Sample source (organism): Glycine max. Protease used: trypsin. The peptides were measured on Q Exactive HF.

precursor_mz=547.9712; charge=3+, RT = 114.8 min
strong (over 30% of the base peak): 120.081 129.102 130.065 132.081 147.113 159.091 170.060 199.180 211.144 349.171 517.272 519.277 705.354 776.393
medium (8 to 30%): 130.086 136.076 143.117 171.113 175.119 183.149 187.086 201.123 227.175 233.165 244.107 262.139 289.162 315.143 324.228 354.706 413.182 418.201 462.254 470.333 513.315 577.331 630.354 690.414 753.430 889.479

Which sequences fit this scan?
WDKPILLAWGLSDK, high

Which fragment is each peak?
129.10: y1-H2O, 130.09: y1-NH3, 143.12: internal-GL-CO, 147.11: y1, 159.09: W immonium, 171.11: internal-GL, 183.15: internal-PI-CO, 199.18: internal-IL-CO, 201.12: internal-LS, 211.14: internal-PI, 227.18: internal-IL, 244.11: internal-WG, 262.14: y2, 315.14: internal-AWG, 324.23: internal-PIL, 349.17: y3, 413.18: b3-NH3, 462.25: y4, 519.28: y5, 705.35: y6, 753.43: b6, 776.39: y7, 889.48: y8